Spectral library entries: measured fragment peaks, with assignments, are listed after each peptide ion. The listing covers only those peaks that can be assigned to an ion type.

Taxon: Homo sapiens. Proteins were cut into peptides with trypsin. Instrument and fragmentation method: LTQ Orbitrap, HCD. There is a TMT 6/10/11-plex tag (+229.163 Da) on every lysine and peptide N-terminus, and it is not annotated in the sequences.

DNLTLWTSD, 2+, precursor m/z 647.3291
159.092=68 [immonium W] 161.092=17 [TS-28 internal]
171.077=10 [TS-18 internal] 189.087=29 [TS internal]
221.077=32 [y(2)] 288.135=12 [WT internal]
304.114=10 [y(3)-18] 322.124=18 [y(3)]
459.241=12 [b(2)] 572.325=25 [b(3)]
645.379=13 [a(4)] 655.363=32 [b(4)-18]
673.372=84 [b(4)] 758.463=14 [a(5)]
768.445=22 [b(5)-18] 786.454=100 [b(5)]
944.540=13 [a(6)] 972.538=15 [b(6)]
Probability correct: 99%

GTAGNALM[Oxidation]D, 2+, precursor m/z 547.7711
217.082=40 [y(2)-64] 230.170=13 [whole tag]
281.080=44 [y(2)] 459.277=11 [b(3)]
515.773=12 [parent-64^2] 516.301=9 [b(4)]
630.340=67 [b(5)] 673.384=28 [a(6)]
701.377=100 [b(6)] 786.466=10 [a(7)]
814.458=30 [b(7)]
Probability correct: 99%